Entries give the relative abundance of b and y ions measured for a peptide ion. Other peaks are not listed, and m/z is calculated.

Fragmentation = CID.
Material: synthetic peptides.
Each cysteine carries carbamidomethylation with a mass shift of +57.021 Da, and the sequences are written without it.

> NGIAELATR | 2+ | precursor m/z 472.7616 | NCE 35
(172.07 500)(b2) (175.12 200)(y1) (276.17 700)(y2) (285.16 5000)(b3) (347.20 900)(y3) (356.19 700)(b4) (387.23 400)(y7^2) (415.74 300)(y8^2)
(460.29 900)(y4) (485.24 200)(b5) (589.33 1400)(y5) (598.32 200)(b6) (660.37 10000)(y6) (669.36 300)(b7) (770.40 100)(b8) (773.45 600)(y7)
(830.47 100)(y8)

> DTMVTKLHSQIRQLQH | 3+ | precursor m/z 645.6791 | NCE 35
(199.11 200)(y3^2) (217.08 300)(b2) (263.14 200)(y4^2) (284.14 200)(y2) (338.67 200)(b6^2) (341.19 200)(y5^2) (348.12 500)(b3) (395.21 200)(b7^2)
(397.22 200)(y3) (447.19 600)(b4) (461.76 400)(y7^2) (463.74 200)(b8^2) (505.28 1000)(y8^2) (507.26 400)(b9^2) (525.28 400)(y4) (548.24 700)(b5)
(571.29 1000)(b10^2) (573.81 2500)(y9^2) (627.83 5298)(b11^2) (630.35 4299)(y10^2) (676.33 800)(b6) (681.38 800)(y5) (694.40 1400)(y11^2) (705.88 600)(b12^2)
(744.92 3601)(y12^2) (769.91 700)(b13^2) (789.42 900)(b7) (794.46 4399)(y6) (826.45 1100)(b14^2) (859.98 1600)(y14^2) (890.48 10000)(b15^2) (910.50 200)(y15^2)
(922.52 400)(y7) (926.48 500)(b8) (1009.55 500)(y8) (1146.61 200)(y9)

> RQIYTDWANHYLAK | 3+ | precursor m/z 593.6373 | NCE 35
(218.15 500)(y2) (285.17 100)(b2) (316.18 300)(y5^2) (331.23 400)(y3) (331.68 100)(b5^2) (373.20 500)(y6^2) (389.20 200)(b6^2) (398.25 900)(b3)
(408.72 500)(y7^2) (482.24 300)(b7^2) (494.30 1300)(y4) (501.76 10000)(y8^2) (517.76 300)(b8^2) (559.27 600)(y9^2) (561.31 1600)(b4) (574.78 200)(b9^2)
(609.80 200)(y10^2) (631.36 1200)(y5) (643.31 2300)(b10^2) (662.36 800)(b5) (691.33 100)(y11^2) (724.84 3999)(b11^2) (745.40 3101)(y6) (747.87 900)(y12^2)
(777.39 9399)(b6) (781.38 5200)(b12^2) (811.90 200)(y13^2) (816.44 5698)(y7) (963.47 1000)(b7) (1002.52 400)(y8) (1034.51 600)(b8) (1117.54 200)(y9)
(1148.55 500)(b9)